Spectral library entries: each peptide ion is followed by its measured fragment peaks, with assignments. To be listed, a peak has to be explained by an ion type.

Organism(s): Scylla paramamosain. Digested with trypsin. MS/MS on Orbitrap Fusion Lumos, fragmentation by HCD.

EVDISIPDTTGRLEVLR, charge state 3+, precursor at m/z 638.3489
ion at 102.0550, 9 <a1> / ion at 158.0923, 9 <y1-17> / ion at 175.1189, 59 <y1> / ion at 201.1232, 86 <a2> / ion at 211.1077, 24 <b2-18> / ion at 213.0869, 10 <PD internal> / ion at 229.1182, 23 <b2> / ion at 316.1505, 12 <a3>
ion at 326.1345, 25 <b3-18> / ion at 344.1449, 8 <b3> / ion at 387.2712, 10 <y3> / ion at 522.8110, 64 <y9^2+> / ion at 580.3253, 7 <y10^2+> / ion at 620.3378, 19 <y11-17^2+> / ion at 628.8508, 100 <y11^2+> / ion at 629.3967, 9 <y5>
ion at 685.3930, 16 <y12^2+> / ion at 728.9091, 65 <y13^2+> / ion at 785.4506, 21 <y14^2+> / ion at 825.4935, 9 <y7-17> / ion at 842.9641, 28 <y15^2+> / ion at 926.5404, 7 <y8-17> / ion at 1027.5885, 11 <y9-17> / ion at 1142.6161, 12 <y10-17>
ion at 1239.6697, 25 <y11-17> / ion at 1256.6992, 7 <y11>
Probability correct: 99%

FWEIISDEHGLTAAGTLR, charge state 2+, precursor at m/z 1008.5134
ion at 102.0550, 6 <imm E> / ion at 110.0713, 51 <imm H> / ion at 120.0808, 47 <imm F> / ion at 158.0923, 7 <y1-17> / ion at 159.0917, 26 <imm W> / ion at 171.1127, 5 <GL internal> / ion at 175.1189, 29 <y1> / ion at 195.0876, 11 <HG internal>
ion at 197.1284, 8 <LT-18 internal> / ion at 215.1390, 17 <LT internal> / ion at 243.1341, 8 <EI internal> / ion at 249.0981, 6 <EH-18 internal> / ion at 267.1088, 10 <EH internal> / ion at 271.1766, 6 <y2-17> / ion at 288.2030, 6 <y2> / ion at 306.1600, 71 <a2>
ion at 316.1291, 26 <WE internal> / ion at 324.1301, 7 <EHG internal> / ion at 334.1548, 100 <b2> / ion at 439.1567, 5 <DEHG internal> / ion at 446.2719, 8 <y4> / ion at 463.1972, 46 <b3> / ion at 469.1677, 6 <SDEH internal> / ion at 517.3092, 10 <y5>
ion at 588.3458, 12 <y6> / ion at 689.3940, 16 <y7> / ion at 802.4792, 10 <y8> / ion at 859.4986, 38 <y9> / ion at 996.5577, 27 <y10> / ion at 1107.5912, 5 <y11-18> / ion at 1125.6018, 21 <y11> / ion at 1126.6034, 24 <y11 iso1>
ion at 1240.6266, 8 <y12> / ion at 1241.6312, 8 <y12 iso1> / ion at 1327.6595, 23 <y13> / ion at 1328.6630, 33 <y13 iso1> / ion at 1440.7446, 13 <y14> / ion at 1441.7466, 20 <y14 iso1>
Probability correct: 99%